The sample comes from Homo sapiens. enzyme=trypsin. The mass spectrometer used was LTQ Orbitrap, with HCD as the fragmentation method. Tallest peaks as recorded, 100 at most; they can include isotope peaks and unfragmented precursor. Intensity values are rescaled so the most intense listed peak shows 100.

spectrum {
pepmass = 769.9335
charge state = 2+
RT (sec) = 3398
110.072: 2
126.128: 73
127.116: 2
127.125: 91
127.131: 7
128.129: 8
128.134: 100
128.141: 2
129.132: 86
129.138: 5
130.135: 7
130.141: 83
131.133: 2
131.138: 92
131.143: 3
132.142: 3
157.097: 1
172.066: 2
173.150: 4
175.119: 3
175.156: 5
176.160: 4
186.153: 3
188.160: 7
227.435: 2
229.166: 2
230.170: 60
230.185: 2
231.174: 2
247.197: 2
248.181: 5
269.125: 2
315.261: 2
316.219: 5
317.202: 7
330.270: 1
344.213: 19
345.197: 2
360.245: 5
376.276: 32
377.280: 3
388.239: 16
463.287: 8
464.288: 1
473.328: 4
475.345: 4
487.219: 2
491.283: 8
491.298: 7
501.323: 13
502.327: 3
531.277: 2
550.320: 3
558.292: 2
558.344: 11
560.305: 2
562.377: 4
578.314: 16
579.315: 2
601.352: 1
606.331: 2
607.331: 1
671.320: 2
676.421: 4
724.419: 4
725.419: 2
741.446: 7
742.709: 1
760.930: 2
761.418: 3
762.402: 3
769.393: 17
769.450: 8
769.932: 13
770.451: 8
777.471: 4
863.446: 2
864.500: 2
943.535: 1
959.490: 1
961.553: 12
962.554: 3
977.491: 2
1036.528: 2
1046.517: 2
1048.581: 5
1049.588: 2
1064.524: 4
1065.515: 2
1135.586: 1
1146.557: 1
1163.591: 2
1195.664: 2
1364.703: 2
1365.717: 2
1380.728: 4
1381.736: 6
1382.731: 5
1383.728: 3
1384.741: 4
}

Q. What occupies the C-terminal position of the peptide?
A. It is lysine (K).

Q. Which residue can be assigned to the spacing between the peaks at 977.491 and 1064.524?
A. gap=87.033; residue=serine (S); residue mass=87.032

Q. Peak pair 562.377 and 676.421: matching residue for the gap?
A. The separation is 114.044, consistent with asparagine (N) at residue mass 114.043.

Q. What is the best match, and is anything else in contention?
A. [+229.1629]-NFSPSTNSVK[+229.1629]
How sure: 0.99

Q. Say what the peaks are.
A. 128.134 (reporter ion), 131.138 (reporter ion), 127.125 (reporter ion), 129.132 (reporter ion), 130.141 (reporter ion), 126.128 (reporter ion), 230.170 (tag ion), 376.276 (y1), 344.213 (b1), 578.314 (b3), 769.932 (precursor++), 961.553 (y7), 463.287 (a2), 491.283 (b2), 128.129 (reporter ion), 130.135 (reporter ion), 127.131 (reporter ion), 129.138 (reporter ion), 316.219 (a1), 1048.581 (y8), 562.377 (y3), 676.421 (y4), 475.345 (y2), 777.471 (y5), 1064.524 (b8), 550.320 (a3), 761.418 (precursor-NH3++), 962.554 (y7 isotope), 132.142 (reporter ion isotope), 131.143 (reporter ion), 762.402 (b5), 377.280 (y1 isotope), 128.141 (reporter ion), 560.305 (b3-H2O), 231.174 (tag ion isotope), 977.491 (b7), 760.930 (precursor-H2O++), 863.446 (b6), 1036.528 (a8), 1046.517 (b8-H2O), 1195.664 (y9), 864.500 (y6), 579.315 (b3 isotope), 1163.591 (b9), 131.133 (reporter ion), 1049.588 (y8 isotope), 487.219 (int(PSTNS)), 943.535 (y7-H2O), 1146.557 (b9-NH3), 464.288 (a2 isotope)